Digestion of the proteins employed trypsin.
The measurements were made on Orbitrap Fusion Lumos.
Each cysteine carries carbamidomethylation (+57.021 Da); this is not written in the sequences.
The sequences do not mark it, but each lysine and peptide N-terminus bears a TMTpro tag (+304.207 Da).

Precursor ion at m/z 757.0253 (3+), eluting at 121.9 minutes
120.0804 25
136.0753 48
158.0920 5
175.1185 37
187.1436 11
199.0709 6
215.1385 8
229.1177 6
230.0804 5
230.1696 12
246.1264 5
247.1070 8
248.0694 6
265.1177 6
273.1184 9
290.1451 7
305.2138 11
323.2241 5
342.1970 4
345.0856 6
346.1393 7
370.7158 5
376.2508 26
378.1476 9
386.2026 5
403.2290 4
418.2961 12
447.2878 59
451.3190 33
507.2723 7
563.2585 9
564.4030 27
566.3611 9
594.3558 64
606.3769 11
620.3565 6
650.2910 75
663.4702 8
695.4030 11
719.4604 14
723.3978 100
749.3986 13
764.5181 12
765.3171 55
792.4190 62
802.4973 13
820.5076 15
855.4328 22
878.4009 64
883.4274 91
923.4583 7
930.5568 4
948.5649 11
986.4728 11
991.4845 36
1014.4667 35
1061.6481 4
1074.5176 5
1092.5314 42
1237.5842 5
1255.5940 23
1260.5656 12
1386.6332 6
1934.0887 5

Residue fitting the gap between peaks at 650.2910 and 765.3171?
A gap of 115.0261 fits aspartate (D), residue mass 115.0269.

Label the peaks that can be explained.
175.1185 y1 | 290.1451 y2 | 403.2290 y3 | 563.2585 y4 | 650.2910 y5 | 765.3171 y6 | 878.4009 y7 | 991.4845 y8 | 1092.5314 y9 | 1255.5940 y10 | 1386.6332 y11 | 376.2508 b1 | 447.2878 b2 | 594.3558 b3 | 723.3978 b4 | 883.4274 b5 | 1014.4667 b6 | 158.0920 y1-NH3 | 273.1184 y2-NH3 | 386.2026 y3-NH3 | 1074.5176 y9-H2O | 1237.5842 y10-H2O | 1260.5656 b8-H2O | 566.3611 a3 | 695.4030 a4 | 855.4328 a5 | 986.4728 a6 | 187.1436 int. TL-CO | 215.1385 int. TL | 229.1177 int. LD | 247.1070 int. YT-H2O | 248.0694 int. SC | 265.1177 int. YT | 120.0804 immonium F | 136.0753 immonium Y | 305.2138 intact tag

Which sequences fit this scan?
1) AAFECMYTLLDSCLDR, confident
Probably mixed in: ITSLTQLTDNLTVLK/3 at m/z 756.79, with 451.3190 y1 | 564.4030 y2 | 606.3769 b3 | 663.4702 y3 | 719.4604 b4 | 764.5181 y4 | 820.5076 b5 | 948.5649 b6 | 1061.6481 b7